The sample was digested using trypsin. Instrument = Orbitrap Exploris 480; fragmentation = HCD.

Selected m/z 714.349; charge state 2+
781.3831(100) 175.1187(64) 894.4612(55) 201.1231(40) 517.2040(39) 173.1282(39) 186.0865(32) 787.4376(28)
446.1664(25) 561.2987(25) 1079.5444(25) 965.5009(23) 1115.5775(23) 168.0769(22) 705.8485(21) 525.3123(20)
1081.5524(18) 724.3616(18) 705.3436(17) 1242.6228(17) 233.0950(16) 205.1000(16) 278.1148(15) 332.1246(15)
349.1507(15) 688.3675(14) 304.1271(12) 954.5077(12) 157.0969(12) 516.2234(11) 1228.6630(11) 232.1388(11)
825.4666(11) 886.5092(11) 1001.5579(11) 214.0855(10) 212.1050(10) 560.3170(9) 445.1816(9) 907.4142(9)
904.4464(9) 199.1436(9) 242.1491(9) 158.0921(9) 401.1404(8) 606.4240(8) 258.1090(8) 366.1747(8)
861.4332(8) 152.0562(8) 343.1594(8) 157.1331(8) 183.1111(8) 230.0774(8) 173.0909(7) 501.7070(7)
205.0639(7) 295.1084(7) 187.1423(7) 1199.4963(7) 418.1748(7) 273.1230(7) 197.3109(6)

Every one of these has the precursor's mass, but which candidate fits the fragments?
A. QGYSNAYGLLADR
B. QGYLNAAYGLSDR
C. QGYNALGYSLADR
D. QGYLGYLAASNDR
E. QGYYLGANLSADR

C, peptide QGYNALGYSLADR. b and y ions matched in the spectrum: 5 for A, 6 for B, 10 for C, 5 for D and 6 for E.

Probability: 0.99
Ions assigned: 175.1187 [y1], 561.2987 [y5], 724.3616 [y6], 781.3831 [y7], 894.4612 [y8], 965.5009 [y9], 1079.5444 [y10], 1242.6228 [y11], 186.0865 [b2], 349.1507 [b3], 273.1230 [y2-NH3], 168.0769 [b2-H2O], 332.1246 [b3-NH3], 445.1816 [b4-H2O], 446.1664 [b4-NH3], 516.2234 [b5-H2O], 517.2040 [b5-NH3], 158.0921 [a2], 705.3436 [p-H2O^2+], 173.1282 [SL-CO internal], 183.1111 [SL-H2O internal], 201.1231 [SL internal], 242.1491 [ALG internal], 278.1148 [YN internal], 705.8485 [p-H2O^2+ iso1]